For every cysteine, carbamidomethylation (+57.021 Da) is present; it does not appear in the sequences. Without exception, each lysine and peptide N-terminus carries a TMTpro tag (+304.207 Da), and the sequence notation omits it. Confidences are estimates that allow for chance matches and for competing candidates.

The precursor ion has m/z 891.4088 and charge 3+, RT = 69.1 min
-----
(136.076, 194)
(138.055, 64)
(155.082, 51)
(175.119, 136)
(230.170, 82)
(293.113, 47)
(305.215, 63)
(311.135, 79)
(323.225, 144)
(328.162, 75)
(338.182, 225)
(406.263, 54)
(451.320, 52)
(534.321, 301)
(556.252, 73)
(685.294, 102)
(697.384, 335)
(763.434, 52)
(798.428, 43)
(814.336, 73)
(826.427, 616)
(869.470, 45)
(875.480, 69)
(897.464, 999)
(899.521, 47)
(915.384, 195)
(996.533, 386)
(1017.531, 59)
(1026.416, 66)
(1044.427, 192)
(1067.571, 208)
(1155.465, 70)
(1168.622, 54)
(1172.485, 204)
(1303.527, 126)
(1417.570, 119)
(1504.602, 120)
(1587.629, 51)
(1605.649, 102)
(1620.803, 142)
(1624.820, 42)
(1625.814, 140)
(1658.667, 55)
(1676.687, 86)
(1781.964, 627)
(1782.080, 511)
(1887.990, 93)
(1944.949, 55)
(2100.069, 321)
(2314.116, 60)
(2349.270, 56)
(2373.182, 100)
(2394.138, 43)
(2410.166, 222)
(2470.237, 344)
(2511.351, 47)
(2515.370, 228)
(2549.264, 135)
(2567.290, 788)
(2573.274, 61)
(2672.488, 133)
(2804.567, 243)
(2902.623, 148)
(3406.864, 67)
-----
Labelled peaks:
136.08 → immonium Y
175.12 → y1
293.11 → internal-YE
305.22 → cleaved tag
338.18 → y2
406.26 → b1
534.32 → b2
556.25 → y3
685.29 → y4
697.38 → b3
798.43 → a4
814.34 → y5
826.43 → b4
869.47 → a5
897.46 → b5
915.38 → y6
996.53 → b6
1026.42 → y7-H2O
1044.43 → y7
1067.57 → b7
1155.47 → y8-NH3
1168.62 → b8
1172.49 → y8
1303.53 → y9
1417.57 → y10
1504.60 → y11
1587.63 → y12-H2O
1605.65 → y12
1658.67 → y13-H2O
1676.69 → y13
Proposed peptide: TQYEAVATSNMQETEEW(+31.99)YR (90%)
Chemical formula: C108[13C]7H171N27[15N]2O42S | Calculated monoisotopic mass: 2671.2033 Da | Backbone bonds with an ion: 18 of 18 | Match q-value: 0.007 | Protein match: Glial fibrillary acidic protein (Gfap, P47819) | Location: 238-256 | Protein's organism: Rattus norvegicus | Precursor neutral mass: 2671.205 Da | Order not shown by the fragments: none

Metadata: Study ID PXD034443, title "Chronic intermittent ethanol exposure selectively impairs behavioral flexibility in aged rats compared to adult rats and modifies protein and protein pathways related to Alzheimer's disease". Sample source (organism): Rattus norvegicus. Sample details: material: hippocampus; time: young adult (8 weeks old at start); tmt mix: ethanol gavage and water gavage rats; fraction: 9. enzyme=trypsin. Data were collected on Q Exactive HF.